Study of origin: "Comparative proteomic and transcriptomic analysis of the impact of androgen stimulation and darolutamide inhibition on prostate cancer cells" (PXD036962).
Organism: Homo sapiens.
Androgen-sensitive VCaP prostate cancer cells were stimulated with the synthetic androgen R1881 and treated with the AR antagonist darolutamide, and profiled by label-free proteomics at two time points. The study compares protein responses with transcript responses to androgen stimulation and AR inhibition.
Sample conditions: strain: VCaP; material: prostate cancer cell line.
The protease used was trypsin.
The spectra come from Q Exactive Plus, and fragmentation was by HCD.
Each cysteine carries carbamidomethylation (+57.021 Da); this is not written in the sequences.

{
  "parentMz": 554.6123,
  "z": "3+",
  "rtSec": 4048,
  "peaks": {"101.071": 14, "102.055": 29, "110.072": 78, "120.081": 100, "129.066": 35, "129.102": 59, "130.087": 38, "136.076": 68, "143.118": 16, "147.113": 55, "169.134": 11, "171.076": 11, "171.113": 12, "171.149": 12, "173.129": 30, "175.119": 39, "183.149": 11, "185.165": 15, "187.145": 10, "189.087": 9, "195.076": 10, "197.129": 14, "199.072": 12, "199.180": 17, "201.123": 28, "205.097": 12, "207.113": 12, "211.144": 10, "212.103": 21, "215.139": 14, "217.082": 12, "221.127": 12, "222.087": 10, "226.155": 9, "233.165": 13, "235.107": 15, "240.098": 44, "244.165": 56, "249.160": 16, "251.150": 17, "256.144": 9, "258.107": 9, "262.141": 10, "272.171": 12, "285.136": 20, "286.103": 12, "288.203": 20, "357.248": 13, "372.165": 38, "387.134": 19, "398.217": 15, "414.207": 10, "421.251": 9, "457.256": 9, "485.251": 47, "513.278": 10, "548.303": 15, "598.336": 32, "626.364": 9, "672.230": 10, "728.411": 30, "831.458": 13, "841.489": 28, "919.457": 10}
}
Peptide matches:
  EQM[+15.9949]SESILSFHIPK - 90%
Modified residues: oxidation on M3 | Formula: C73H116N18O24S | Intensity explained: 49% | Protein's organism: Homo sapiens | Neutral mass: 1660.815 Da | Residues whose order the peaks leave open: E1-Q2, M3-I7, S9-H11
Annotated peaks: imm(F) at 120.081, imm(H) at 110.072, y1-H2O at 129.102, y2 at 244.165, y1 at 147.113, int. LSFH at 485.251, b2-H2O at 240.098, int. SFH at 372.165, y1-NH3 at 130.087, y6 at 728.411, a1 at 102.055, y7 at 841.489, b3-H2O at 387.134, int. FHI at 398.217, imm(Q) at 101.071, y3 at 357.248, b2 at 258.107, y7^2 at 421.251, y2-H2O at 226.155